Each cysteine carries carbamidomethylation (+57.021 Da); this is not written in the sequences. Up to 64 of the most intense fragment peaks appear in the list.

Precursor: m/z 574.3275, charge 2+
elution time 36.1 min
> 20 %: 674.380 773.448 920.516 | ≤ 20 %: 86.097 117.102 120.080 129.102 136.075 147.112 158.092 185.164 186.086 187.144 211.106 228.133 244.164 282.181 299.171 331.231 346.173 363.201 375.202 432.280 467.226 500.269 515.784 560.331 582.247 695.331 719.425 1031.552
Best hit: VQFVNQTALK
Probability: 99%
Mods: none
Backbone bonds with an ion: 6 of 9
Order not shown by the fragments: V1-Q2, N5-Q6, A8-L9
Fragment ions: immonium L/I (86.097) | immonium F (120.080) | y1-18 (129.102) | y1 (147.112) | b2-17 (211.106) | b2 (228.133) | y3 (331.231) | b3 (375.202) | y4 (432.280) | y9-18(2+) (515.784) | y6 (674.380) | y7 (773.448) | y8 (920.516) | y9-17 (1031.552)

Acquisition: Digestion of the proteins employed trypsin. MS/MS acquired on Q Exactive.